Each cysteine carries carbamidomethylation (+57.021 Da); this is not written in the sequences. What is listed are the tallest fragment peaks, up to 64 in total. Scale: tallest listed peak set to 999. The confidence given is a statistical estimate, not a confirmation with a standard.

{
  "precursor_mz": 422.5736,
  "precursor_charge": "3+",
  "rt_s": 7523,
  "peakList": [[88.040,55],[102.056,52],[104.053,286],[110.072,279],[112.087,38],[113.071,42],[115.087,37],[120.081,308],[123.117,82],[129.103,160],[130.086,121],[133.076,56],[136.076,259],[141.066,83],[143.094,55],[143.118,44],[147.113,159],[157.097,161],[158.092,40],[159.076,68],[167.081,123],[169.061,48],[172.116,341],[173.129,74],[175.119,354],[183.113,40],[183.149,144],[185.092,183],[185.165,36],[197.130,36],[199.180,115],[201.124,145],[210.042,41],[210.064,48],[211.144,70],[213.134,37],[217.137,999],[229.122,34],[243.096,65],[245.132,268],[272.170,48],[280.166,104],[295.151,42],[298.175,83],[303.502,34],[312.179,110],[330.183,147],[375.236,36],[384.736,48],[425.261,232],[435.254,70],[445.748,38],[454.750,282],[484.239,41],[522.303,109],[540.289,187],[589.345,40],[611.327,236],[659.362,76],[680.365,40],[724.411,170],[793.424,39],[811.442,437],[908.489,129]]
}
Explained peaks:
- imm(D), 88.040
- imm(M), 104.053
- imm(H), 110.072
- imm(R-NH3), 112.087
- internal PS-CO, 157.097
- y1-NH3, 158.092
- internal PS-H2O, 167.081
- internal SL-CO, 173.129
- y1, 175.119
- internal SL-H2O, 183.113
- internal LP-CO, 183.149
- internal PS, 185.092
- internal SL, 201.124
- internal LP, 211.144
- y3++, 213.134
- a2, 217.137
- b2, 245.132
- internal LPS-H2O, 280.166
- y2-NH3, 295.151
- internal LPS, 298.175
- y8+++, 303.502
- y2, 312.179
- y3, 425.261
- y8-H2O++, 445.748
- y8++, 454.750
- internal PSLAD, 484.239
- y4, 540.289
- y5, 611.327
- y6, 724.411
- y7-H2O, 793.424
- y7, 811.442
- y8, 908.489
Best match: MILPSLADLHR
Confidence: 0.99
Chemical formula: C56H96N16O15S
Precursor mass error: +2.2 ppm
Bonds covered: 9 of 10
Protein: Neuropeptide-like protein 7 (nlp-7, Q19569)
Protein's organism: Caenorhabditis elegans
Observed mass: 1264.699 Da

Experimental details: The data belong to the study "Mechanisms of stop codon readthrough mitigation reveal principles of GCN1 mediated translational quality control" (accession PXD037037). Species in the dataset: Caenorhabditis elegans and Homo sapiens. Digestion of the proteins employed trypsin. Peptides were fragmented with HCD and the spectra were recorded on Q Exactive HF.